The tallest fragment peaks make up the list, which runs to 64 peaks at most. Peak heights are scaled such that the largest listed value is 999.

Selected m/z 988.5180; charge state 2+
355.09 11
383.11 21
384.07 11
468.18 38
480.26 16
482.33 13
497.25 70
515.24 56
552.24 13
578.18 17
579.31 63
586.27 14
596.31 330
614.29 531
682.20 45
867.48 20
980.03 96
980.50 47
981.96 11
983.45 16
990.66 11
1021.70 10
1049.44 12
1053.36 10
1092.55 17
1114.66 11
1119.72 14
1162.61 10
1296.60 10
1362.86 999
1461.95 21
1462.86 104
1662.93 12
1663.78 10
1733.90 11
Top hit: DQTGIVPPENVDVILAAPK
Certainty: weak
Precursor neutral mass: 1975.021 Da
Peaks accounted for:
mz,ion
497.25,b5-H2O
515.24,b5
596.31,b6-H2O
614.29,b6
682.20,y13++
980.50,precursor-NH3++
1362.86,y13
1461.95,y14

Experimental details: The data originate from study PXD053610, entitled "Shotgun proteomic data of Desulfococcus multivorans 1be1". The biological material was derived from Desulfococcus multivorans DSM 2059. Cell pellets lysed in urea/thiourea buffer, reduced (DTT), alkylated (iodoacetamide), trypsin in-solution digest; nanoLC trap-column with 25 cm C18, 240-min gradient; captive spray ESI, amaZon speed ETD ion trap, positive mode, top-20 MS/MS. Experimental condition: strain: 1be1 (DSM 2059); material: cells; extract: whole-cell lysate, tryptic digest (soluble proteins, shotgun). Digestion protease: trypsin. For these measurements the instrument was Bruker Daltonics amaZon series. The fragment scans are low resolution (about ±0.5 m/z).